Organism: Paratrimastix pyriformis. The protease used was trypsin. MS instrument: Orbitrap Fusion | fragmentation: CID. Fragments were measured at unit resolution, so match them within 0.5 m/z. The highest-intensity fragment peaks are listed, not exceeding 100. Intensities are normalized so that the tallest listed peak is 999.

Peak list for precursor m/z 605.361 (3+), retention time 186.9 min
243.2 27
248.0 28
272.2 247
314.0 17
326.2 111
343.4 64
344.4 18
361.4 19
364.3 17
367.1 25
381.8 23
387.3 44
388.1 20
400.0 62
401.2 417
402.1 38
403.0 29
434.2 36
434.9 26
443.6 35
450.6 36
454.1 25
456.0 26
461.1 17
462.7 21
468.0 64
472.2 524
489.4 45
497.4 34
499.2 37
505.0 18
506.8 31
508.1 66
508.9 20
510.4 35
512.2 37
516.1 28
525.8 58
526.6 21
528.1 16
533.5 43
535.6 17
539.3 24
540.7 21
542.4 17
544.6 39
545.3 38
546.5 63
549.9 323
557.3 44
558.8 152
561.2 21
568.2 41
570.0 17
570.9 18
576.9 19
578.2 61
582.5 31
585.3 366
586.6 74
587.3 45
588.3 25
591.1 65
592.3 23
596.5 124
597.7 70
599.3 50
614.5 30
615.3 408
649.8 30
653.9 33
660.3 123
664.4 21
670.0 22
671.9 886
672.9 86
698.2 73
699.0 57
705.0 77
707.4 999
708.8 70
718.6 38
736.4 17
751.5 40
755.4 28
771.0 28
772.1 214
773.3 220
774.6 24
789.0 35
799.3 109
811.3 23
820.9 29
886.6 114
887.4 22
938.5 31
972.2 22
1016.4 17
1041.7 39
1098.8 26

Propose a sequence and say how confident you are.
* (tmt)-LMSVILETLLAEPR (near certain)

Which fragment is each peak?
y2+ at 272.2; y3+ at 401.2; y4+ at 472.2; y5+ at 585.3; y7+ at 799.3; b3+ at 561.2; b4+ at 660.3; b5+ at 773.3; b6+ at 886.6; b8++ at 558.8; b9++ at 615.3; b10++ at 671.9; b11++ at 707.4; b12++ at 772.1; b8-H2O++ at 549.9; y3+ isotope at 402.1; b6+ isotope at 887.4